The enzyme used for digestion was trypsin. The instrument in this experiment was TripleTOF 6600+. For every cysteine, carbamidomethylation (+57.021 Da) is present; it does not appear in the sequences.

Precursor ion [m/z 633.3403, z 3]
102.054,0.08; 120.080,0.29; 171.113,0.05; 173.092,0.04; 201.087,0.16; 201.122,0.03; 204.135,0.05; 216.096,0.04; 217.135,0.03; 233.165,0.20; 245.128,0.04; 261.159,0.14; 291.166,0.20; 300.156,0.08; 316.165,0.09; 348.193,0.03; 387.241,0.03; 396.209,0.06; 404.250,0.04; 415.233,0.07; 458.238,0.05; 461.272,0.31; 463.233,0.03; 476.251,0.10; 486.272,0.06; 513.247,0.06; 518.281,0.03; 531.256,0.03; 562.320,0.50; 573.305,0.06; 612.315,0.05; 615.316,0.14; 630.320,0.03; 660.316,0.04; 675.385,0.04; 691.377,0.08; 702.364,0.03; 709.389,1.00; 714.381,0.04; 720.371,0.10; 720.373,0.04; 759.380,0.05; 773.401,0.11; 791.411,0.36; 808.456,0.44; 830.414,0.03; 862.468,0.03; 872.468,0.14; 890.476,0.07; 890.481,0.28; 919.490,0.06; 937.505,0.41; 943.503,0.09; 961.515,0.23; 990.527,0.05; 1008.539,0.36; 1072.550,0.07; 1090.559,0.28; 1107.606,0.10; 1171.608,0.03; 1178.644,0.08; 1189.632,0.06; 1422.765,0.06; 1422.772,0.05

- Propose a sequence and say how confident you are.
  FLSQPFAVAEVFTGISGK
ID confidence: confident, 99%
Other possibilities: -

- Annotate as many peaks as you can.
  709.39 is y(7)+; 562.32 is y(6)+; 808.46 is y(8)+; 937.51 is y(9)+; 1008.54 is y(10)+; 791.41 is b(7)+; 461.27 is y(5)+; 120.08 is imm(F); 1090.56 is b(10)+; 961.52 is b(9)+; 233.17 is a(2)+; 291.17 is y(3)+; 201.09 is int(AE); 261.16 is b(2)+; 615.32 is int(PFAVAE); 872.47 is b(8)-H2O+; 773.40 is b(7)-H2O+; 476.25 is b(4)+; 1107.61 is y(11)+; 720.37 is b(6)+; 316.17 is int(PFA); 943.50 is b(9)-H2O+; 102.05 is imm(E); 300.16 is int(VAE); 691.38 is y(7)-H2O+; 1178.64 is y(12)+; 890.48 is b(8)+; 1072.55 is b(10)-H2O+; 415.23 is int(PFAV); 1422.77 is y(14)+; 1189.63 is b(11)+; 573.31 is b(5)+; 919.49 is y(9)-H2O+; 486.27 is int(PFAVA); 204.14 is y(2)+; 171.11 is int(AV); 458.24 is b(4)-H2O+; 990.53 is y(10)-H2O+; 245.13 is int(PF); 173.09 is int(AE-CO); 216.10 is int(SQ); 404.25 is y(4)+; 217.14 is int(PF-CO); 201.12 is int(LS); 1171.61 is b(11)-H2O+; 348.19 is b(3)+; 702.36 is b(6)-H2O+

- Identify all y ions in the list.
  y2, y3, y4, y5, y6, y7, y8, y9, y10, y11, y12 and y14.

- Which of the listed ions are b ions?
  b2, b3, b4, b5, b6, b7, b8, b9, b10 and b11.

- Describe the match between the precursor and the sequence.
  With a calculated m/z of 633.3401, the error comes to +0.3 ppm.

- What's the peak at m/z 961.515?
  The ion at m/z 961.515 is b(9)+, corresponding to the first 9 residues (FLSQPFAVA), charge 1+.